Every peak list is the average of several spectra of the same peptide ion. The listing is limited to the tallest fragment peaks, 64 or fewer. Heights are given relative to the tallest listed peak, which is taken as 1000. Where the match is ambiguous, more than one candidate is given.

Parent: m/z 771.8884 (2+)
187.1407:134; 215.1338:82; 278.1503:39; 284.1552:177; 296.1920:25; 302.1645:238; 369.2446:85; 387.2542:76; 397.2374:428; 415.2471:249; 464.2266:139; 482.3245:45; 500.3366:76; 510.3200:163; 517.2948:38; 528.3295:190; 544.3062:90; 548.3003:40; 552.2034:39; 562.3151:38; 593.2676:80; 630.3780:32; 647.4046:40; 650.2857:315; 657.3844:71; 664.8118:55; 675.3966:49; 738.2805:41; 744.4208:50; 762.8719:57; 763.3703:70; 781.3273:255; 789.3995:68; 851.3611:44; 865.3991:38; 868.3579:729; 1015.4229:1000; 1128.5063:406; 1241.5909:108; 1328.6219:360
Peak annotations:
y2: 278.1503
y3: 464.2266
y4: 593.2676
y5: 650.2857
y6: 781.3273
y7: 868.3579
y8: 1015.4229
y9: 1128.5063
y10: 1241.5909
y11: 1328.6219
y11++: 664.8118
b2: 215.1338
b3: 302.1645
b4: 415.2471
b5: 528.3295
b6: 675.3966
b3-H2O: 284.1552
b4-H2O: 397.2374
b5-H2O: 510.3200
b6-H2O: 657.3844
b7-H2O: 744.4208
a2: 187.1407
a4: 387.2542
a5: 500.3366
a6: 647.4046
precursor-H2O++: 762.8719
precursor-NH3++: 763.3703
Top candidate: TISLLFSMGEWMK
Certainty: 0.99
Intensity explained: 90%
Protein match: TRIBOA-glucoside O-methyltransferase BX7 (BX7, B1P123)
Location: 147-159

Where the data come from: Sample source (organism): Zea mays. Fragmentation method: CID.